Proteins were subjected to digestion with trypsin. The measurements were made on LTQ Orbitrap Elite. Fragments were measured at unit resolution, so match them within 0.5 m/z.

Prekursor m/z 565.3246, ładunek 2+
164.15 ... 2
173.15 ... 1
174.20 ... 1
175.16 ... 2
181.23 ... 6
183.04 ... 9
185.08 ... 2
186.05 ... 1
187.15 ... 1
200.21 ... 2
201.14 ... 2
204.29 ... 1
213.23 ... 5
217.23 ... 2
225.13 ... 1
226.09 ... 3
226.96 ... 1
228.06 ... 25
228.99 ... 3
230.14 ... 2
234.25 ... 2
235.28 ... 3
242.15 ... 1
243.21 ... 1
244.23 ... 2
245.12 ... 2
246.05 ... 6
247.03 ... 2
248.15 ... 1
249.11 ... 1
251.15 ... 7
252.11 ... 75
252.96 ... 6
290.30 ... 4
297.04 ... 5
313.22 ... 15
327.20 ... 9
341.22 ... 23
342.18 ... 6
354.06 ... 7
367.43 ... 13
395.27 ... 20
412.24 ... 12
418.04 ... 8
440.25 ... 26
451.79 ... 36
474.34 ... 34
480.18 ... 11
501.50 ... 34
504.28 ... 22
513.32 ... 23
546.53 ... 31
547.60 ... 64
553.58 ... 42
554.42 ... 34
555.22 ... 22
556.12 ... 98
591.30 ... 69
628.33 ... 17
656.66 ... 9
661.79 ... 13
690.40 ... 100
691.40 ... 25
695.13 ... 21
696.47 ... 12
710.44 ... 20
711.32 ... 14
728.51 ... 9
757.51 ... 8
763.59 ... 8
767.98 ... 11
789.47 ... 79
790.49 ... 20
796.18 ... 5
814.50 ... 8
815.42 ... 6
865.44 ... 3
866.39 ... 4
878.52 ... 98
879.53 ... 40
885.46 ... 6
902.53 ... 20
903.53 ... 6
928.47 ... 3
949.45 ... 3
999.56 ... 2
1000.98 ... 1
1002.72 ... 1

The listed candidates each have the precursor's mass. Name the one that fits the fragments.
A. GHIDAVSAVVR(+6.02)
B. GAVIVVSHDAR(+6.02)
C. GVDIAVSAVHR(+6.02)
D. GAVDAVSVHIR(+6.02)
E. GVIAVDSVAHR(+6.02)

B (GAVIVVSHDAR(+6.02)). The matched b and y ions number 5 for A, 17 for B, 3 for C, 7 for D and 8 for E.

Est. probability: 99%
Identified fragments: y1 = 181.23; b3 = 228.06; y2-NH3 = 235.28; y2 = 252.11; a4 = 313.22; b4 = 341.22; y7++ = 395.27; b5 = 440.25; y8++ = 451.79; y9++ = 501.50; y4 = 504.28; precursor-H2O++ = 556.12; y5 = 591.30; y6 = 690.40; y6 iso1 = 691.40; b8 = 763.59; y7 = 789.47; y7 iso1 = 790.49; b9 = 878.52; b9 iso1 = 879.53; y8-NH3 = 885.46; y8 = 902.53; y8 iso1 = 903.53; b10 = 949.45